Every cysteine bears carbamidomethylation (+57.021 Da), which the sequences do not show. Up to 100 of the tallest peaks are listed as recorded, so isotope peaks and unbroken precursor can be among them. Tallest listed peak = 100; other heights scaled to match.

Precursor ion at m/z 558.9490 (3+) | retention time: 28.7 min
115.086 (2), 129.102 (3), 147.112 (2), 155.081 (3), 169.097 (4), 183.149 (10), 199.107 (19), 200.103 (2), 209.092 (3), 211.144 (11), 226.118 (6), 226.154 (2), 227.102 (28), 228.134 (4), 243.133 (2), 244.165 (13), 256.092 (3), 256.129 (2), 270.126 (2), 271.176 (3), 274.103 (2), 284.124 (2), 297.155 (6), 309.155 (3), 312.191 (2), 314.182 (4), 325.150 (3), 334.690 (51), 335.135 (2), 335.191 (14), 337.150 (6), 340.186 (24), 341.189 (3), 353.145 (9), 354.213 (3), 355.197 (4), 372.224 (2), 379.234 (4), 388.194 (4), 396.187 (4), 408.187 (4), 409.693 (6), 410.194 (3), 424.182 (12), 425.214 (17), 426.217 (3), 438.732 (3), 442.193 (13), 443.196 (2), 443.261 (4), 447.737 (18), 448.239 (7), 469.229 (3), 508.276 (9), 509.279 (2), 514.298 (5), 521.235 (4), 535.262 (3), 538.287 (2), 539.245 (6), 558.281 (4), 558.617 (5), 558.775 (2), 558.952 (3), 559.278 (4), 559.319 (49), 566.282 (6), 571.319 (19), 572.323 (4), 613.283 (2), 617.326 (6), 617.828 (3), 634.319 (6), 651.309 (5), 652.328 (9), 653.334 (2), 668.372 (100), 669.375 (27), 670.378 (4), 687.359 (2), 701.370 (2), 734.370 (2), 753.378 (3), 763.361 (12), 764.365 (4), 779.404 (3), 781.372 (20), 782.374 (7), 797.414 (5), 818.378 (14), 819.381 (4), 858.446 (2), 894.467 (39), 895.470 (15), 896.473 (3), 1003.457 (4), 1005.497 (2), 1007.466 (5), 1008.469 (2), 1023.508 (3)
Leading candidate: EGSPAPLEPEPGAAQPK, probability 99%
Calculated monoisotopic mass: 1673.8261 Da | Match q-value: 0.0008 | Species: Homo sapiens | Neutral mass: 1673.825 Da
Matched peaks: 147.112 y1 +K | 244.165 y2 +P | 372.224 y3 +Q | 443.261 y4 +A | 514.298 y5 +A | 571.319 y6 +G | 668.372 y7 +P | 334.690 y7 2+ | 797.414 y8 +E | 894.467 y9 +P | 447.737 y9 2+ | 1023.508 y10 +E | 617.326 y12 2+ +PL | 701.370 y14 2+ +PA | 274.103 b3 +EGS | 442.193 b5 +PA | 539.245 b6 +P | 652.328 b7 +L | 781.372 b8 +E | 1007.466 b10 +PE | 129.102 y1-H2O | 226.154 y2-H2O | 354.213 y3-H2O | 355.197 y3-NH3 | 779.404 y8-H2O | 438.732 y9-H2O 2+ | 1005.497 y10-H2O | 256.092 b3-H2O | 353.145 b4-H2O | 424.182 b5-H2O | 521.235 b6-H2O | 634.319 b7-H2O | 763.361 b8-H2O | 753.378 a8 | 558.952 prec 3+ | 155.081 int PG | 169.097 int PA | 183.149 int PL-CO | 199.107 int EP-CO | 200.103 int AQ | 209.092 int EP-H2O | 211.144 int PL | 226.118 int QP | 227.102 int EP | 243.133 int LE | 256.129 int SPA | 284.124 int EPG | 297.155 int AQP | 340.186 int PLE | 379.234 int PAPL | 425.214 int PGAAQ | 469.229 int LEPE | 508.276 int PAPLE | 566.282 int PLEPE | 335.191 y7 2+ M+1 | 341.189 int PLE M+1 | 426.217 int PGAAQ M+1 | 443.196 b5 M+1 | 448.239 y9 2+ M+1 | 509.279 int PAPLE M+1 | 572.323 y6 M+1 | 617.828 y12 2+ M+1 | 653.334 b7 M+1 | 669.375 y7 M+1 | 670.378 y7 M+2 | 764.365 b8-H2O M+1 | 782.374 b8 M+1 | 895.470 y9 M+1 | 896.473 y9 M+2 | 1008.469 b10 M+1

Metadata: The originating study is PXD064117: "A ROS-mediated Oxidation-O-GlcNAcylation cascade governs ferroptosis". Organism(s): Homo sapiens. Experimental condition: material: immunoprecipitated FOXK2 protein; extract: FOXK2 immunoprecipitation, S-Trap digest. Proteins were digested with trypsin. Which instrument and fragmentation? Orbitrap Fusion Lumos and HCD.